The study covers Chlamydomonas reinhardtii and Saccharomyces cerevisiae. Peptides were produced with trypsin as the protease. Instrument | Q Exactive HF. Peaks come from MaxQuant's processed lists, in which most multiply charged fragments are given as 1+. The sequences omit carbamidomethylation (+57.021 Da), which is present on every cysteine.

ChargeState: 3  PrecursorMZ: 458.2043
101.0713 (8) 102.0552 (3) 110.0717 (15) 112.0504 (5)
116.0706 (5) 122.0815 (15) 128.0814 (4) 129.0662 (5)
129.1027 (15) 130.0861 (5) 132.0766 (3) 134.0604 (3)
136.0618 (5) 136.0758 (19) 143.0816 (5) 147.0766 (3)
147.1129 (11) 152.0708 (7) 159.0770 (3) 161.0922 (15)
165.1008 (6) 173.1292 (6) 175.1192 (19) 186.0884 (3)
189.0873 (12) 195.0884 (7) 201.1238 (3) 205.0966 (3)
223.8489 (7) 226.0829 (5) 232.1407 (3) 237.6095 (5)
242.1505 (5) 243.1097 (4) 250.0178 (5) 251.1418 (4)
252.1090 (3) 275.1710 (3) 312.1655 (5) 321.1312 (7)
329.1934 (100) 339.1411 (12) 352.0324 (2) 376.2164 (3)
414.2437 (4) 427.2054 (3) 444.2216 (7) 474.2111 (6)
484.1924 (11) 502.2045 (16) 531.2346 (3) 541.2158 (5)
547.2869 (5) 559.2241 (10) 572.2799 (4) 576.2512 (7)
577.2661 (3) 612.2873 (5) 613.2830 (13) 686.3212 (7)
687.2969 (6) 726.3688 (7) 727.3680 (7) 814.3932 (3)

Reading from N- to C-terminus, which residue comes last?
Arginine (R).

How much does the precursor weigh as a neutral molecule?
1371.591 Da [(m/z − 1.00728) × 3].

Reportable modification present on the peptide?
None to report.

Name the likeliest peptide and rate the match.
HGGSYGQNQDPGR 0.99

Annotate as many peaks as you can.
y3 at 329.1934, y1 at 175.1192, imm. Y at 136.0758, b5 at 502.2045, imm. H at 110.0717, b4 at 339.1411, b5-H2O at 484.1924, b6 at 559.2241, imm. Q at 101.0713, y4 at 444.2216, b2 at 195.0884, b4-H2O at 321.1312, y6 at 686.3212, a5 at 474.2111, y3++ at 165.1008, b6-H2O at 541.2158, y3-NH3 at 312.1655, int QN at 243.1097, y5 at 572.2799, b3 at 252.1090, int GQ at 186.0884, y2 at 232.1407, y8-H2O++ at 427.2054, a6 at 531.2346